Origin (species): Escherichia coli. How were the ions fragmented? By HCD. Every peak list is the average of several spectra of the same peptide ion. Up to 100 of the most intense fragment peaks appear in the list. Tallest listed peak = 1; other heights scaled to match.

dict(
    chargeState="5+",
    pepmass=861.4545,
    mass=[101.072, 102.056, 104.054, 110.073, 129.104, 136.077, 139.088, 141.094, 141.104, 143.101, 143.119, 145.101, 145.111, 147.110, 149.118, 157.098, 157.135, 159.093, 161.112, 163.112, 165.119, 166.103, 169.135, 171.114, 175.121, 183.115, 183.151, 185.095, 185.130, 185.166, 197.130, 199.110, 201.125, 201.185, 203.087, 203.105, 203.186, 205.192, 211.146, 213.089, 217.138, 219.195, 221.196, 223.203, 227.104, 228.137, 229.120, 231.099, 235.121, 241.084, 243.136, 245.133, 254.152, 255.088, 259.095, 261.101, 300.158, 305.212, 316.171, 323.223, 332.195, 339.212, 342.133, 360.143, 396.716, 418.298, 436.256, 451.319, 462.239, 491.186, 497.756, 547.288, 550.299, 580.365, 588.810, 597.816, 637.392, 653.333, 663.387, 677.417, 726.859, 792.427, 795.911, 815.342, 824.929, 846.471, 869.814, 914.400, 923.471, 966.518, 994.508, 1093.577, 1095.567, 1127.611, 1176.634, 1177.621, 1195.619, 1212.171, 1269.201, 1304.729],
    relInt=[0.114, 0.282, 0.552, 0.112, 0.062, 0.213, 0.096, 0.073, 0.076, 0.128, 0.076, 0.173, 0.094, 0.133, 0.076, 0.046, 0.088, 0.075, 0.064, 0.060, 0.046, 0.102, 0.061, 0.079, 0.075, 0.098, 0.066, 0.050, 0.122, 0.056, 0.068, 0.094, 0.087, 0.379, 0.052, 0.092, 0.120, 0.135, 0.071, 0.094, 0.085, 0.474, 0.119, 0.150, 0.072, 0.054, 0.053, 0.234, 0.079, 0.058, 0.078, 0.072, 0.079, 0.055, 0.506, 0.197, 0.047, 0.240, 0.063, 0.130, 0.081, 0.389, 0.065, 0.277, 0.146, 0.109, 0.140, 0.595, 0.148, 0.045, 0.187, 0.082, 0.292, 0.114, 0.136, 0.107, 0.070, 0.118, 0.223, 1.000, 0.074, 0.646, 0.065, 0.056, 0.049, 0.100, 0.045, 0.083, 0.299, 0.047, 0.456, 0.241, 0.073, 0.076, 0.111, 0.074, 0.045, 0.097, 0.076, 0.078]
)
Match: [iTRAQ8plex]-MNLEMAVTEEMLAIAVETK[iTRAQ8plex]PHFC[Carbamidomethyl]C[Carbamidomethyl]LVPEK[iTRAQ8plex] (prob. 99%)
Backbone bonds with an ion: 14 of 28
Protein match: Pyridoxine 5'-phosphate synthase (pdxJ, P0A794)
Location: 69-97
Order taken from the database: T8-L12, A13-I14, V16-K19, P20-V26
Fragment assignments: 451.319 is y1 +K[iTRAQ8plex], 580.365 is y2 +E, 677.417 is y3 +P, 339.212 is y3²⁺, 795.911 is y10²⁺, 1176.634 is y14²⁺, 1212.171 is y15²⁺ +A, 869.814 is y17³⁺ +AI, 1127.611 is y24³⁺, 436.256 is b1 +[iTRAQ8plex]-M, 550.299 is b2 +N, 663.387 is b3 +L, 792.427 is b4 +E, 923.471 is b5 +M, 994.508 is b6 +A, 1093.577 is b7 +V, 966.518 is a6, 300.158 is int(AVE), 316.171 is int(MLA), 342.133 is int(TEE-H2O), 360.143 is int(TEE), 491.186 is int(TEEM), 815.342 is int(PHFC[Carbamidomethyl]C[Carbamidomethyl]L), 102.056 is E immonium, 104.054 is M immonium, 110.073 is H immonium, 305.212 is cleaved tag